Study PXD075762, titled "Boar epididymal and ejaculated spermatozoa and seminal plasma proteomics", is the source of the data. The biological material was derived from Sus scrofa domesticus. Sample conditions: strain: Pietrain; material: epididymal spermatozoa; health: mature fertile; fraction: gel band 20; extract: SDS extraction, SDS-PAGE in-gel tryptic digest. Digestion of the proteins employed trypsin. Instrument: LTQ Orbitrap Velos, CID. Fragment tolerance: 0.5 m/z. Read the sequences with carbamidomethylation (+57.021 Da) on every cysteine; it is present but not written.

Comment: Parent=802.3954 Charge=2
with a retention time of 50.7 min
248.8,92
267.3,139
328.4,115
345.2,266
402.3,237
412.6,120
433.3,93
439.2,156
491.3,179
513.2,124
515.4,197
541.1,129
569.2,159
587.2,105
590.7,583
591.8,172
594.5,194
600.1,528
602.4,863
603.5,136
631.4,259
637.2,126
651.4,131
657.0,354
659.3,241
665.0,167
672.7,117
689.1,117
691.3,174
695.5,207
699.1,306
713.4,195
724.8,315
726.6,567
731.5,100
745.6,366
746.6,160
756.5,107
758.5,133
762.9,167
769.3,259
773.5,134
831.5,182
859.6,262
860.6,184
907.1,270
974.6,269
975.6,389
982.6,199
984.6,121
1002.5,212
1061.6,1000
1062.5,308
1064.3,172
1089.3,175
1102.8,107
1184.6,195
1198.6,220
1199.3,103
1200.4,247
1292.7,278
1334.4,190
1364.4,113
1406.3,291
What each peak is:
| m/z | ion |
|---|---|
| 345.2 | y3 +IGR |
| 402.3 | y4 +G |
| 515.4 | y5 +L |
| 602.4 | y6 +S |
| 859.6 | y8 +AW |
| 974.6 | y9 +D |
| 1061.6 | y10 +S |
| 1198.6 | y11 +H |
| 600.1 | y11(2+) |
| 745.6 | b6 |
| 1002.5 | b8 +AW |
| 1184.6 | b10-H2O |
| 603.5 | y6 M+1 |
| 746.6 | b6 M+1 |
| 860.6 | y8 M+1 |
| 1062.5 | y10 M+1 |
Putative peptide: IYEHSDAWSLGIGR
Chance of being right: 0.99
Modifications: none
Elemental formula: C72H106N20O22
Precursor error: -1.7 ppm
Explained intensity: 37%
Bond coverage: 8 of 13
Stretches of unproven order: I1-E3, A7-W8, I12-R14